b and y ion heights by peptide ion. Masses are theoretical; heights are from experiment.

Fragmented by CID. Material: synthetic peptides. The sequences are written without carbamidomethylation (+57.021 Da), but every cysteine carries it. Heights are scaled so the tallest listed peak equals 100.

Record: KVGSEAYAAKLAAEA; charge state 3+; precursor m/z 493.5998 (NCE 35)
143.100=1 [b3++], 219.098=1 [y2],
228.171=1 [b2], 251.137=1 [b5++],
285.192=1 [b3], 286.656=1 [b6++],
290.135=7 [y3], 337.198=1 [y7++],
361.172=2 [y4], 368.187=3 [b7++],
372.224=1 [b4], 372.716=3 [y8++],
403.706=5 [b8++], 439.224=6 [b9++],
454.248=7 [y9++], 474.256=3 [y5],
501.267=1 [b5], 503.272=1 [b10++],
554.288=1 [y11++], 559.814=9 [b11++],
572.304=3 [b6], 595.332=28 [b12++],
597.804=1 [y12++], 602.351=3 [y6],
626.314=1 [y13++], 630.851=13 [b13++],
673.388=6 [y7], 675.849=1 [y14++],
695.372=100 [b14++], 735.367=3 [b7],
744.425=3 [y8], 806.404=1 [b8],
877.441=2 [b9], 907.488=1 [y9],
1005.536=1 [b10]

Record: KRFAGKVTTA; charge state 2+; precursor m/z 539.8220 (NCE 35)
191.103=6 [y2], 285.203=5 [b2],
292.150=5 [y3], 324.190=1 [y7++],
391.219=6 [y4], 394.250=13 [b7++],
397.724=1 [y8++], 432.272=3 [b3],
444.774=64 [b8++], 475.775=15 [y9++],
495.298=100 [b9++], 503.309=10 [b4],
519.314=1 [y5], 560.330=4 [b5],
647.372=1 [y7], 688.425=26 [b6],
787.494=39 [b7], 794.441=3 [y8],
888.541=3 [b8], 950.542=3 [y9]

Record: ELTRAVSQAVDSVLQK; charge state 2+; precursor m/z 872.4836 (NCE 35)
275.171=5 [y2], 344.182=1 [b3],
388.255=17 [y3], 430.248=1 [y8++],
443.243=5 [b8++], 478.762=14 [b9++],
487.324=6 [y4], 494.277=1 [y9++],
500.283=5 [b4], 528.296=13 [b10++],
571.320=8 [b5], 574.356=69 [y5],
587.327=1 [y11++], 629.325=15 [b12++],
670.388=27 [b6], 678.859=3 [b13++],
689.383=23 [y6], 700.896=7 [y13++],
735.402=2 [b14++], 751.420=5 [y14++],
757.420=11 [b7], 788.451=11 [y7],
799.431=11 [b15++], 807.962=41 [y15++],
859.488=10 [y8], 885.479=16 [b8],
956.516=23 [b9], 987.547=3 [y9],
1055.584=40 [b10], 1074.579=16 [y10],
1170.611=100 [b11], 1173.647=7 [y11],
1244.684=4 [y12], 1257.643=8 [b12],
1356.712=41 [b13], 1400.786=2 [y13],
1469.796=41 [b14], 1597.854=18 [b15],
1614.917=1 [y15]

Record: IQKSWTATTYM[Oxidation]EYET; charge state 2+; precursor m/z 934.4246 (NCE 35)
370.245=4 [b3], 408.224=1 [b7++],
412.171=4 [y3], 457.277=7 [b4],
509.272=1 [b9++], 541.214=8 [y4],
643.356=21 [b5], 664.321=1 [b11++],
688.249=17 [y5], 728.842=6 [b12++],
744.404=31 [b6], 810.374=19 [b13++],
813.853=2 [y13++], 815.441=81 [b7],
851.313=26 [y6], 874.895=56 [b14++],
877.883=12 [y14++], 916.489=100 [b8],
952.360=11 [y7], 1017.536=22 [b9],
1053.408=41 [y8], 1124.445=28 [y9],
1180.600=29 [b10], 1225.493=27 [y10],
1327.635=16 [b11], 1411.572=8 [y11],
1456.678=15 [b12], 1498.604=11 [y12],
1619.741=8 [b13], 1626.699=16 [y13],
1748.784=1 [b14], 1754.758=1 [y14]

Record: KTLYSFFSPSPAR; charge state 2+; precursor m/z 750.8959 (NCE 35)
230.150=2 [b2], 246.156=1 [y2],
343.209=9 [y3], 343.234=9 [b3],
381.201=1 [y7++], 430.241=4 [y4],
444.237=3 [b7++], 454.735=1 [y8++],
498.251=1 [y9++], 506.297=11 [b4],
527.294=56 [y5], 536.279=1 [b9++],
593.329=8 [b5], 614.326=69 [y6],
628.322=2 [b11++], 636.325=5 [y11++],
686.848=4 [y12++], 740.398=13 [b6],
761.394=62 [y7], 887.466=23 [b7],
908.462=58 [y8], 974.498=23 [b8],
995.495=100 [y9], 1071.551=2 [b9],
1158.558=61 [y10], 1158.583=61 [b10],
1255.636=1 [b11], 1271.642=49 [y11],
1326.673=6 [b12], 1372.690=48 [y12]

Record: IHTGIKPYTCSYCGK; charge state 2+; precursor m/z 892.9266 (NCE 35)
251.150=2 [b2], 352.198=3 [b3],
364.165=35 [y3], 374.229=1 [b7++],
409.219=3 [b4], 455.761=2 [b8++],
519.705=2 [y8++], 522.303=12 [b5],
527.228=2 [y4], 568.231=2 [y9++],
586.300=1 [b10++], 614.260=4 [y5],
629.816=1 [b11++], 632.278=5 [y10++],
650.398=7 [b6], 711.348=2 [b12++],
717.331=5 [y12++], 747.451=7 [b7],
767.855=24 [y13++], 774.291=6 [y6],
791.363=5 [b13++], 819.874=9 [b14++],
836.385=17 [y14++], 875.339=100 [y7],
910.515=1 [b8], 1011.562=2 [b9],
1038.402=2 [y8], 1135.455=50 [y9],
1171.593=2 [b10], 1258.625=1 [b11],
1263.550=17 [y10], 1376.634=3 [y11],
1421.688=5 [b12], 1433.655=14 [y12],
1534.703=11 [y13], 1581.719=5 [b13]

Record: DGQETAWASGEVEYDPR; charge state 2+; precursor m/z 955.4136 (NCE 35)
272.172=8 [y2], 301.114=1 [b3],
387.199=5 [y3], 430.157=3 [b4],
526.238=1 [y9++], 531.205=5 [b5],
550.262=5 [y4], 602.242=8 [b6],
679.305=16 [y5], 690.315=7 [y12++],
740.839=2 [y13++], 778.373=16 [y6],
788.321=10 [b7], 805.360=4 [y14++],
859.358=18 [b8], 869.389=4 [y15++],
897.900=5 [y16++], 907.416=7 [y7],
946.390=100 [b9], 964.437=10 [y8],
1003.412=2 [b10], 1051.469=28 [y9],
1122.506=34 [y10], 1132.454=8 [b11],
1231.523=14 [b12], 1308.585=25 [y11],
1360.565=9 [b13], 1379.623=8 [y12],
1480.670=8 [y13], 1523.629=13 [b14],
1609.713=2 [y14], 1638.655=16 [b15],
1735.708=2 [b16]

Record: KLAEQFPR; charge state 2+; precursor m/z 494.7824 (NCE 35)
175.119=2 [y1], 242.186=7 [b2],
272.172=9 [y2], 313.223=1 [b3],
338.674=1 [y5++], 374.193=1 [y6++],
407.727=1 [b7++], 419.240=9 [y3],
430.735=2 [y7++], 442.266=10 [b4],
547.299=23 [y4], 570.325=1 [b5],
676.341=17 [y5], 717.393=6 [b6],
747.378=100 [y6], 814.446=1 [b7],
860.462=74 [y7]

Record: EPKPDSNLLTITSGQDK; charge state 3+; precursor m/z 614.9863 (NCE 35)
224.114=1 [y4++], 227.103=3 [b2],
262.140=3 [y2], 284.142=3 [b5++],
327.658=1 [b6++], 355.198=4 [b3],
374.695=8 [y7++], 384.680=1 [b7++],
390.198=4 [y3], 425.219=20 [y8++],
441.222=9 [b8++], 447.220=58 [y4],
481.761=20 [y9++], 497.764=42 [b9++],
534.252=59 [y5], 538.303=3 [y10++],
548.288=47 [b10++], 567.277=2 [b5],
595.325=3 [y11++], 604.830=40 [b11++],
635.299=100 [y6], 638.841=1 [y12++],
654.309=1 [b6], 655.354=32 [b12++],
696.354=1 [y13++], 698.870=30 [b13++],
727.380=6 [b14++], 748.384=42 [y7],
768.352=3 [b7], 791.410=12 [b15++],
848.923=3 [b16++], 849.431=91 [y8],
857.455=1 [y16++], 881.436=11 [b8],
962.515=15 [y9], 994.520=9 [b9],
1075.599=1 [y10], 1095.568=4 [b10]

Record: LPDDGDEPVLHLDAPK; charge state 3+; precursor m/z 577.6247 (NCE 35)
211.144=7 [b2], 215.618=1 [y4++],
244.166=9 [y2], 272.160=1 [y5++],
315.203=38 [y3], 326.171=6 [b3],
340.690=20 [y6++], 397.232=27 [y7++],
430.230=8 [y4], 441.198=17 [b4],
446.766=4 [y8++], 495.293=47 [y9++],
498.219=5 [b5], 543.314=21 [y5],
559.814=39 [y10++], 594.780=25 [b11++],
613.246=29 [b6], 617.327=9 [y11++],
645.838=27 [y12++], 651.322=6 [b12++],
680.373=33 [y6], 703.352=34 [y13++],
708.836=44 [b13++], 742.289=33 [b7],
744.354=23 [b14++], 760.865=100 [y14++],
792.881=10 [b15++], 793.457=24 [y7],
809.391=87 [y15++], 839.342=6 [b8],
892.525=6 [y8], 938.410=19 [b9],
989.578=9 [y9], 1051.494=5 [b10],
1118.620=2 [y10], 1188.553=1 [b11],
1233.647=1 [y11], 1290.669=1 [y12],
1520.723=1 [y14]

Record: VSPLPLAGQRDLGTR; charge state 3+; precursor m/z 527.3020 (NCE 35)
175.119=1 [y1], 187.108=5 [b2],
276.167=1 [y2], 281.153=1 [y5++],
284.160=1 [b3], 333.188=1 [y3],
359.204=1 [y6++], 397.245=2 [b4],
423.233=1 [y7++], 446.272=1 [y4],
451.744=1 [y8++], 487.262=1 [y9++],
494.297=7 [b5], 510.303=1 [b10++],
543.804=1 [y10++], 561.299=1 [y5],
567.817=1 [b11++], 592.331=17 [y11++],
607.381=1 [b6], 624.359=1 [b12++],
648.873=2 [y12++], 652.870=1 [b13++],
678.419=1 [b7], 697.399=100 [y13++],
703.394=1 [b14++], 717.400=1 [y6],
735.440=1 [b8], 740.915=5 [y14++],
863.499=1 [b9], 902.480=1 [y8],
1086.601=1 [y10], 1247.711=1 [b12]